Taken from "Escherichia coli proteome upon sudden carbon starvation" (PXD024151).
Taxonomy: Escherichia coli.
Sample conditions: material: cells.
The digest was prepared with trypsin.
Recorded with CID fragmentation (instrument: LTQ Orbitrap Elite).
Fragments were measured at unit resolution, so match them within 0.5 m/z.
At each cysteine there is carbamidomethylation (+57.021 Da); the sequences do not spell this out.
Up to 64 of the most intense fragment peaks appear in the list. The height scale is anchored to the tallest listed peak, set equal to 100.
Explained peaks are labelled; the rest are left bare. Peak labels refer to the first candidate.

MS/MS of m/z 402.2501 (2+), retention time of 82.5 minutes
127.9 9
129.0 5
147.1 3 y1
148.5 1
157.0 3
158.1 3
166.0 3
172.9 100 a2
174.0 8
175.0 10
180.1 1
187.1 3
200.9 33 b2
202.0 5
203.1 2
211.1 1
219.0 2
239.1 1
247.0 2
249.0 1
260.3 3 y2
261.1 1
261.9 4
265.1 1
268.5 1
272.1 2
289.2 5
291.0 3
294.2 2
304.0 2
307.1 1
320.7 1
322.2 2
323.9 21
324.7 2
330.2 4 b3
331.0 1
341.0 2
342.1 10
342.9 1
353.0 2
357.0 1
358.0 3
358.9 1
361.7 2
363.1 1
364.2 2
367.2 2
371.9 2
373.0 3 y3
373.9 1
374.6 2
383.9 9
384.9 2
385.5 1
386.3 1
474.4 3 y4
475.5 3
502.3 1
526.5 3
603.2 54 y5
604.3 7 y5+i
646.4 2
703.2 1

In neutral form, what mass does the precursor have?
(m/z − 1.00728) × 2 = 802.486 Da.

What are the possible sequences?
SIETLLK
Reliability: 0.98

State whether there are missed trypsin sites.
No missed sites.

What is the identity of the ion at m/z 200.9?
m/z 200.9 is b2: the first 2 residues (SI), charge 1+.

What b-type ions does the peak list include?
b2 and b3.

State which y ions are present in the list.
y1, y2, y3, y4 and y5.